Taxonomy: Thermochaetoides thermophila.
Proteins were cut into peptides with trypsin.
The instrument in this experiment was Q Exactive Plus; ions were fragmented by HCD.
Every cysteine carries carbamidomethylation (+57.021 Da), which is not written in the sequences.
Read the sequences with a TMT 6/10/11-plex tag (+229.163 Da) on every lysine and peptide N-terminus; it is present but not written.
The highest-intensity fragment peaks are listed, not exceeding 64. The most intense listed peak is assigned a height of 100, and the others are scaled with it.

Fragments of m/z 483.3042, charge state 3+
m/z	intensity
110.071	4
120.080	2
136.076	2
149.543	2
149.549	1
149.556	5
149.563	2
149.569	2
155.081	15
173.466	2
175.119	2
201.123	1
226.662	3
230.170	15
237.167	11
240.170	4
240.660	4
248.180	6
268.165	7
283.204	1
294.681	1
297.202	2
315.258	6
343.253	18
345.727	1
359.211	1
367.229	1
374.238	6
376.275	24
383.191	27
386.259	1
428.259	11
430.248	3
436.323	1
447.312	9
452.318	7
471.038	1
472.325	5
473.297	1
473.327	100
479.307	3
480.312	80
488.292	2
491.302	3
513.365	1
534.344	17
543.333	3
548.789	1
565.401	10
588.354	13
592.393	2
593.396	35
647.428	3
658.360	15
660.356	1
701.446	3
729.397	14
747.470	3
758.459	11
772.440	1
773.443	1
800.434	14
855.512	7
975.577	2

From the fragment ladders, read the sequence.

Neutral mass 1446.891 Da (precursor m/z 483.3042, 3+).

y ions: C-terminus first, starting mass water plus a proton (19.018):
y1 376.275: +357.257 = K(+229.16)
y2 473.327: +97.052 = P
y3 588.354: +115.027 = D
y5 758.459: +170.105 = possibly A + V, or G + L/I (order not shown)
y6 855.512: +97.053 = P
Beyond the last y ion, up to the whole peptide (MH+): 592.39 = a stretch of undetermined residues

From the N-terminus, the b series, with one proton (1.007) as its origin:
b1 343.253: +342.246 = L/I with the terminal +229.16
b2 480.312: +137.059 = H
b3 593.396: +113.084 = L/I
b5 747.470: +154.074 = possibly G + P (order not shown)
b7 975.577: +228.107 = possibly D + L/I, or E + V, or M + P (order not shown)
Spacing between the final b ion and MH+ minus water: 454.31 = possibly K(+229.16) + P (order not shown)

Given the precursor mass, the b ion at 747.470 and the y ion at 758.459 break bonds that are 57.02 apart: G
Given the precursor mass, the b ion at 747.470 and the y ion at 588.354 break bonds that are 113.08 apart: L/I

Peptide: IHIPGLDPK | calculated mass: 1446.896 Da. Caveat: nothing in these steps tells L from I.

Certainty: very high
Peaks accounted for: [(473.327, "y2"), (480.312, "b2"), (593.396, "b3"), (383.191, "int PGLD"), (376.275, "y1"), (343.253, "b1"), (155.081, "int PG"), (230.170, "whole tag"), (588.354, "y3"), (428.259, "y6++"), (758.459, "y5"), (237.167, "y2++"), (565.401, "a3"), (268.165, "int IPG"), (452.318, "a2"), (855.512, "y6"), (374.238, "b5++"), (315.258, "a1"), (240.660, "b2++"), (110.071, "imm H"), (747.470, "b5"), (488.292, "b7++"), (297.202, "b3++"), (975.577, "b7"), (345.727, "b4++"), (294.681, "y3++")]